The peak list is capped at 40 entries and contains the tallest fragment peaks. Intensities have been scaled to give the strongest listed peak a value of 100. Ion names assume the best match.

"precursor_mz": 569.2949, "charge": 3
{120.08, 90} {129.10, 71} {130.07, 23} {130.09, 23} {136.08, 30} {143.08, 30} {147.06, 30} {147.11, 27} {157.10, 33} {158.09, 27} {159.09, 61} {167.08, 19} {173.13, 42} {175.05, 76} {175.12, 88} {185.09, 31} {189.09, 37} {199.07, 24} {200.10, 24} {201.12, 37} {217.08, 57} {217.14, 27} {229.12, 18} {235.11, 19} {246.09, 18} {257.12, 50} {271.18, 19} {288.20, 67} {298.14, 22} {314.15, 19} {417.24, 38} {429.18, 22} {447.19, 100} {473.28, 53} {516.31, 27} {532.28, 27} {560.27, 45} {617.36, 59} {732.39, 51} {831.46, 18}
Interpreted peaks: y1 +R 175.12, y2 +L 288.20, y3 +E 417.24, y4 +V 516.31, y5 +T 617.36, y6 +D 732.39, y7 +V 831.46, b2 +PS 185.09, b4 +FD 447.19, b5 +I 560.27, y1-NH3 158.09, y2-NH3 271.18, b2-H2O 167.08, b3-H2O 314.15, b4-H2O 429.18, a2 157.10, a5 532.28, internal TV-CO 173.13, internal SE-CO 189.09, internal SE-H2O 199.07, internal TV 201.12, internal SE 217.08, internal DI 229.12, internal SF 235.11, immonium F 120.08
Best match: PSFDIVSEVDTVELR
How sure: confident, 99%
Precursor error: +3.4 ppm; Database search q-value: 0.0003; Precursor neutral mass: 1704.863 Da; Order not shown by the fragments: P1-S2, F3-D4, V6-E8

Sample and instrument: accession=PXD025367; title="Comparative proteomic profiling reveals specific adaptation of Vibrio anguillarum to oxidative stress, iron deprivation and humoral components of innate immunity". The sample was sourced from Vibrio anguillarum. Peptides were generated by digestion with trypsin. How were the spectra acquired? On Q Exactive, using HCD.